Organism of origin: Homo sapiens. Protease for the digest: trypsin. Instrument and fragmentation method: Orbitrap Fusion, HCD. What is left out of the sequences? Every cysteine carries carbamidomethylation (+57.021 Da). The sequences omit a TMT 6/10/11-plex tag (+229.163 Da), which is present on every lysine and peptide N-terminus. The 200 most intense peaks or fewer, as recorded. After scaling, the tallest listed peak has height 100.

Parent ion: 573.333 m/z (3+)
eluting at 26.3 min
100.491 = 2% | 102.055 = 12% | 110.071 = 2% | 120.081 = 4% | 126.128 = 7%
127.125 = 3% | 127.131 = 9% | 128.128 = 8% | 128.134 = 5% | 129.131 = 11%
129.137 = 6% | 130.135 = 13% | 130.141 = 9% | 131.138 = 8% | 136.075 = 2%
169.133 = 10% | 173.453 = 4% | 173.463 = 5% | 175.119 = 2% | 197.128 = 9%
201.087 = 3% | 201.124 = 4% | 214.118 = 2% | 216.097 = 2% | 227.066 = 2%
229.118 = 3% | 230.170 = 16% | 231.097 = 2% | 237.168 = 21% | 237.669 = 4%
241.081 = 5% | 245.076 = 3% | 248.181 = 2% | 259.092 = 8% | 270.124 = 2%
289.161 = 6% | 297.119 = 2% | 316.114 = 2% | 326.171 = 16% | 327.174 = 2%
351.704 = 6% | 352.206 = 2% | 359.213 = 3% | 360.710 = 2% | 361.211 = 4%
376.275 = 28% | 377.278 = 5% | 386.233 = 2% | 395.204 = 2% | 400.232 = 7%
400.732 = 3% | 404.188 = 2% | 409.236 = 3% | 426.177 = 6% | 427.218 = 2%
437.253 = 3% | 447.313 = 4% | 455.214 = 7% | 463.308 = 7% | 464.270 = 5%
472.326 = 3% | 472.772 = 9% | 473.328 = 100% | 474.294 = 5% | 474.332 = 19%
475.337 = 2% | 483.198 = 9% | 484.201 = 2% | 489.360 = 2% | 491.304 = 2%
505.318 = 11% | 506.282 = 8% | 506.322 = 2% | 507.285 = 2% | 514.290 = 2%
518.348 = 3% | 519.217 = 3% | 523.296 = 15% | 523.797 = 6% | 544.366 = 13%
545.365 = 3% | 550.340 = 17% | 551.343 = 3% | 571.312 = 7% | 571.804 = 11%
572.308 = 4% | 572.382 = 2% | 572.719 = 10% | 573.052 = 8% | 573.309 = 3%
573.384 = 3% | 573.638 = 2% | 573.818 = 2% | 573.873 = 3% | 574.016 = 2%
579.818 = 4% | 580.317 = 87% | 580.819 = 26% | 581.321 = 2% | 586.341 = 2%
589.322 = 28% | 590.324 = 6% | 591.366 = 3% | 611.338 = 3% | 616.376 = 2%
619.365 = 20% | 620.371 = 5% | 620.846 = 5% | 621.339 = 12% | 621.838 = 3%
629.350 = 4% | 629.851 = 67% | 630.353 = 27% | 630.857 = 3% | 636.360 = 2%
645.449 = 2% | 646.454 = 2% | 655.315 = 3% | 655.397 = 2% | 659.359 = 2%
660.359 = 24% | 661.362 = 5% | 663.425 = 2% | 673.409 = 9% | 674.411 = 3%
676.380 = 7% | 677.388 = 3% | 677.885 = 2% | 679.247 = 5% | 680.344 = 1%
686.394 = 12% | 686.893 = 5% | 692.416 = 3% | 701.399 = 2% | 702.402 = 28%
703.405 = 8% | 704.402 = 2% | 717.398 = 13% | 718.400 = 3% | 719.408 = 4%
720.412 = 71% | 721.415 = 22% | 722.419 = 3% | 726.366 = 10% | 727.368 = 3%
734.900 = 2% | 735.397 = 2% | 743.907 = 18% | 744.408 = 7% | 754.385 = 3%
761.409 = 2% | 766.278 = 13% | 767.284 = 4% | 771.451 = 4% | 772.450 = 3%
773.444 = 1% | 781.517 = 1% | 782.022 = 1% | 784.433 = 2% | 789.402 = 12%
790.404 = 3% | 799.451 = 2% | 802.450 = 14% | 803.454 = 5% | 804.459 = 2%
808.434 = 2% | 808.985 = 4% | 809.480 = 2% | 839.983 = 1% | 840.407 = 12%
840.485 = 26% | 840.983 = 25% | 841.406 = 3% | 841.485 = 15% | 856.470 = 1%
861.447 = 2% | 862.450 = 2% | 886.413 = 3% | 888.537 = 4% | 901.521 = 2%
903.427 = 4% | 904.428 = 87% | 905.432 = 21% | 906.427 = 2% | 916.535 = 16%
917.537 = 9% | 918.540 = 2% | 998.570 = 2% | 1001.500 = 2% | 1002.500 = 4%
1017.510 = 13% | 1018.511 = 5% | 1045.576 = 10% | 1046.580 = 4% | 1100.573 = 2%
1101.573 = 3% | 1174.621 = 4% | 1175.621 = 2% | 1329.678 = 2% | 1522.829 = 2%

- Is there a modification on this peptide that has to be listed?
  No modification to report.

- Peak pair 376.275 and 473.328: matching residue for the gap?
  The interval measures 97.053 and matches proline (P), residue mass 97.053.

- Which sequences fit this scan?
    EFLTPVEEAPK (99%)

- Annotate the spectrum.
  y1+ at 376.275, y2+ at 473.328, y2++ at 237.168, y3+ at 544.366, y4+ at 673.409, y5+ at 802.450, y6+ at 901.521, y7+ at 998.570, b1+ at 359.213, b2+ at 506.282, b3+ at 619.365, b4+ at 720.412, b6+ at 916.535, b7+ at 1045.576, b8+ at 1174.621, y4-H2O+ at 655.397, y5-H2O+ at 784.433, b4-H2O+ at 702.402, b5-H2O+ at 799.451, a3+ at 591.366, a4+ at 692.416, a6+ at 888.537, PVE internal at 326.171, TPVE internal at 427.218, PVEE internal at 455.214, Imm-E at 102.055, Imm-F at 120.081, intact tag at 230.170, tag reporter at 126.128, tag reporter at 127.125, tag reporter at 127.131, tag reporter at 128.128, tag reporter at 128.134, tag reporter at 129.131, tag reporter at 129.137, tag reporter at 130.135, tag reporter at 130.141, tag reporter at 131.138, y2++ isotope at 237.669, PVE internal isotope at 327.174, y1+ isotope at 377.278, y2+ isotope at 474.332, y2+ 2nd isotope at 475.337, b2+ isotope at 507.285, y3+ isotope at 545.365, b3+ isotope at 620.371, y4+ isotope at 674.411, b4-H2O+ isotope at 703.405, b4-H2O+ 2nd isotope at 704.402, b4+ isotope at 721.415, b4+ 2nd isotope at 722.419, y5+ isotope at 803.454, y5+ 2nd isotope at 804.459, b6+ isotope at 917.537, b6+ 2nd isotope at 918.540, b7+ isotope at 1046.580, b8+ isotope at 1175.621

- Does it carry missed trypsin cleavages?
  No missed sites.

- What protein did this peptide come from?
  Rho GDP-dissociation inhibitor 1 (ARHGDIA, P52565), residues 157 to 167 (other genes whose proteins hold it: 1).

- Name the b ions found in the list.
  b1, b2, b3, b4, b6, b7 and b8.